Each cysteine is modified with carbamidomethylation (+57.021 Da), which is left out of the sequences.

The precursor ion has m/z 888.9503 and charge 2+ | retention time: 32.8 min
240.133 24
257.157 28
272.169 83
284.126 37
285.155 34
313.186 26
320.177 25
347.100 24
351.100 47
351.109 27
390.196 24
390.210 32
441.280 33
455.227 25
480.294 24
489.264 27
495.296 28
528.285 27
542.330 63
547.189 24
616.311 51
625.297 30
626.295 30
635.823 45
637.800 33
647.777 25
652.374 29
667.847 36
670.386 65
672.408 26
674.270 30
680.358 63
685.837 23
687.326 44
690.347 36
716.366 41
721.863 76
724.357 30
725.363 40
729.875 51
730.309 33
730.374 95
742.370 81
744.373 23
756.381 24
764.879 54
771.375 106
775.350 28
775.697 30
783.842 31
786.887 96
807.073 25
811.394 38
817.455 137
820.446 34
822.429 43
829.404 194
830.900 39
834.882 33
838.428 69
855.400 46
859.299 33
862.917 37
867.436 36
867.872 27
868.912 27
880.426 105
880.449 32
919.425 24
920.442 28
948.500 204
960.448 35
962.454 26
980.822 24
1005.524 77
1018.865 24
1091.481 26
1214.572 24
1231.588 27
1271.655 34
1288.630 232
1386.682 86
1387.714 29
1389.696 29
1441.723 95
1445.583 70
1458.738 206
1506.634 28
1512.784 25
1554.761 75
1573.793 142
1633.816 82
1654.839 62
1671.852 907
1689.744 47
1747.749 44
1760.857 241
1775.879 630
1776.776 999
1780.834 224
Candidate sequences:
  AAGLKTQFMGPEGVANVS - 99%
Modified residues: none; Molecular formula: C77H125N21O25S; Monoisotopic mass: 1775.8876 Da; Matched intensity: 38%; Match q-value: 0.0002; Order not fixed by the main ion series: A1-L4, P11-E12
Assigned peaks: 390.20: y_4; 489.26: y_5; 829.40: y_9; 960.45: y_10; 313.19: b_4; 441.28: b_5; 542.33: b_6; 670.39: b_7; 817.46: b_8; 948.50: b_9; 1005.52: b_10; 616.31: b_12(2+); 1288.63: b_13; 1387.71: b_14; 1458.74: b_15; 729.88: b_15(2+); 786.89: b_16(2+); 1671.85: b_17; 528.29: y_6-H2O; 811.39: y_9-H2O; 724.36: y_14-NH3(2+); 652.37: b_7-H2O; 1214.57: b_12-NH3; 635.82: b_13-H2O(2+); 685.84: b_14-NH3(2+); 1441.72: b_15-NH3; 1554.76: b_16-H2O; 1654.84: b_17-NH3; 880.45: prec-NH3(2+); 284.13: internal-GPE; 285.16: internal-VAN

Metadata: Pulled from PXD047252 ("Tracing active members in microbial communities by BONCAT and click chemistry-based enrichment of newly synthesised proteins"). Organisms in this study: Saccharomyces cerevisiae and Escherichia coli str. K-12 substr. W3110. Sample details: extract: newly synthesised protein eluate (amino acid-blocked streptavidin beads). The sample was digested using trypsin. The mass spectrometer used for acquisition was Bruker Daltonics timsTOF series.